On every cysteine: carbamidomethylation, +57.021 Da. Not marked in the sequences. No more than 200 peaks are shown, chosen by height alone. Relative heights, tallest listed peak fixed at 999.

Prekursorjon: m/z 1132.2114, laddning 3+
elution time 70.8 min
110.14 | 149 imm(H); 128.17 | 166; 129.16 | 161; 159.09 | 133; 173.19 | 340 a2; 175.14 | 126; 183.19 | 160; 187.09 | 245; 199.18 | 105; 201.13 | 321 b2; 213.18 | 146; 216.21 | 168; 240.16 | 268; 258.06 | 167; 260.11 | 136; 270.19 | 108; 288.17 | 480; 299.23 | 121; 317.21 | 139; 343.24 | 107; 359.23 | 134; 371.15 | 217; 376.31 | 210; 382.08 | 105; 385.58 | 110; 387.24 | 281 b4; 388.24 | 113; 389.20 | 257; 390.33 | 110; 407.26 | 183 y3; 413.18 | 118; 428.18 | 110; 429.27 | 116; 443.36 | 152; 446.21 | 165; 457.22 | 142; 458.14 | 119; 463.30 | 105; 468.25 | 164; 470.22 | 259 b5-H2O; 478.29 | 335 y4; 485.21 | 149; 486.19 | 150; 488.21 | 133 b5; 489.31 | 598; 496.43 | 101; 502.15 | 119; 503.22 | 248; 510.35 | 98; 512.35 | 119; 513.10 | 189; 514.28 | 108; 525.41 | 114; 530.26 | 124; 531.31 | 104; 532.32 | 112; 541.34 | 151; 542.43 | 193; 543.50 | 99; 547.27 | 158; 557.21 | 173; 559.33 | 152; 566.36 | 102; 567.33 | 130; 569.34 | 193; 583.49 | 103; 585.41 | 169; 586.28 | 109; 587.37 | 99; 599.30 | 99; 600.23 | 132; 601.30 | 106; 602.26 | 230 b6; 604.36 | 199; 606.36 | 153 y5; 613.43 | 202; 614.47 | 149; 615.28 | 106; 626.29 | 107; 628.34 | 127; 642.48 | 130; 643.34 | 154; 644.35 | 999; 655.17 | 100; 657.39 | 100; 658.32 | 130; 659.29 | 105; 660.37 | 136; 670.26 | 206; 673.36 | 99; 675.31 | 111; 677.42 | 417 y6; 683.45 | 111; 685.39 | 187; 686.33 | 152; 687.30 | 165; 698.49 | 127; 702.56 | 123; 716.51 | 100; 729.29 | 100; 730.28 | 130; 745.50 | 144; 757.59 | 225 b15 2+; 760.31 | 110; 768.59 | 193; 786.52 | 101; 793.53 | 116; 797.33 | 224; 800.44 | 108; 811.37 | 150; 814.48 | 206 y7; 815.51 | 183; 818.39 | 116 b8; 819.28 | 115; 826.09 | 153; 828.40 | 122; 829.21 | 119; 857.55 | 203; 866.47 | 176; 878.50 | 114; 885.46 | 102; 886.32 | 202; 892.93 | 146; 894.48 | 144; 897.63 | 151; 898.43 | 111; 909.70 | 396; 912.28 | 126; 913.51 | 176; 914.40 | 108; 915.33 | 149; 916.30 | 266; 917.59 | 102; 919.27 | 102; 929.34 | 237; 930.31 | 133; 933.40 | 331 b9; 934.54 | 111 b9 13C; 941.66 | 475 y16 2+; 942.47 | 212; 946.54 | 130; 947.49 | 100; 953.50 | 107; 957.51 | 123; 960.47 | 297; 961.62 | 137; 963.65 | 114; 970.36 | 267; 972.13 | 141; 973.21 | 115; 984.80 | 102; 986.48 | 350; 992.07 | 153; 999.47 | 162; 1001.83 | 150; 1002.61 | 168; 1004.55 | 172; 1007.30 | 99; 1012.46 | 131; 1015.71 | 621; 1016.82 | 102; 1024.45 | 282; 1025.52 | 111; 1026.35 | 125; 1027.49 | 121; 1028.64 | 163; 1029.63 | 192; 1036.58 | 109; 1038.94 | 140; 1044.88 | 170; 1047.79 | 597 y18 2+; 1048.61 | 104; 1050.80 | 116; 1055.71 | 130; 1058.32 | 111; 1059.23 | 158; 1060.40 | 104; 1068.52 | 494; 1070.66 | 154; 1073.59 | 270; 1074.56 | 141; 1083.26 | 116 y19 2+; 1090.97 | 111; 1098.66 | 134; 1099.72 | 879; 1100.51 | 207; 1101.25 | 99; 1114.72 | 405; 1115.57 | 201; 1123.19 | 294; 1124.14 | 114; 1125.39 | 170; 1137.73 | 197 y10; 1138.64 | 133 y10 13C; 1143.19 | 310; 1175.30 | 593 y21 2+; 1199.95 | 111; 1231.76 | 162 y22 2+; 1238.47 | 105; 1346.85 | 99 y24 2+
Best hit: VTGETNTDDLSPAPDAW[+31.9898]SRPDIPLHAQAM[+15.9949]LK [80%]
Precursor neutral mass: 3393.612 Da

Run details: Experimental condition: organism: Salmonella enterica serovar Typhimurium; material: cells; medium: M9CA medium with glucose. The enzyme used for digestion was trypsin. Source instrument: Orbitrap Fusion Lumos. Fragment tolerance: 0.5 m/z.